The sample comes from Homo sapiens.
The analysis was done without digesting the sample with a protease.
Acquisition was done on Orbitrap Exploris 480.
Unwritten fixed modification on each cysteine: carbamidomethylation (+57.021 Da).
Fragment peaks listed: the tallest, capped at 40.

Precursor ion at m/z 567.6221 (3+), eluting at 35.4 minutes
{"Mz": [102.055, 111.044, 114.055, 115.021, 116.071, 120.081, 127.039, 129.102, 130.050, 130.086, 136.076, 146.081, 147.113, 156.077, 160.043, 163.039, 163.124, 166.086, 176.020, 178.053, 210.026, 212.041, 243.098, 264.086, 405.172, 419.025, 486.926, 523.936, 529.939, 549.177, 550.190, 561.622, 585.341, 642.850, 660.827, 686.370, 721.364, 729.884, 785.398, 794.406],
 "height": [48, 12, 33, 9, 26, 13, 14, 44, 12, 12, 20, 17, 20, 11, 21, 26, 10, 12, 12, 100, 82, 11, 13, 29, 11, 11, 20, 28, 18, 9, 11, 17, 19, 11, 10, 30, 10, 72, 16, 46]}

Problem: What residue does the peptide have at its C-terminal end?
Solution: Lysine [K].

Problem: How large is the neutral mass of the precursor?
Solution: 1699.844 Da. Working: subtract the proton mass 1.00728 from the m/z, then multiply by 3.

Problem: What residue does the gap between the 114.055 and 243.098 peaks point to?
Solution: The distance between the peaks is 129.043, which fits the residue mass of glutamate (E), 129.043.

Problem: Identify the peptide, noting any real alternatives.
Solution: [Acetyl]-AESSDKLYRVEYAK (prob. 0.99)

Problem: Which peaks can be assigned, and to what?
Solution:
E immonium 102.055
b(1) 114.055
y(1)-H2O 129.102
y(1)-NH3 130.086
Y immonium 136.076
y(1) 147.113
b(2) 243.098
y(12)³⁺ 486.926
y(13)³⁺ 529.939
p-H2O³⁺ 561.622
y(9)²⁺ 585.341
y(10)²⁺ 642.850
b(11)²⁺ 660.827
y(11)²⁺ 686.370
y(12)-NH3²⁺ 721.364
y(12)²⁺ 729.884
y(13)-H2O²⁺ 785.398
y(13)²⁺ 794.406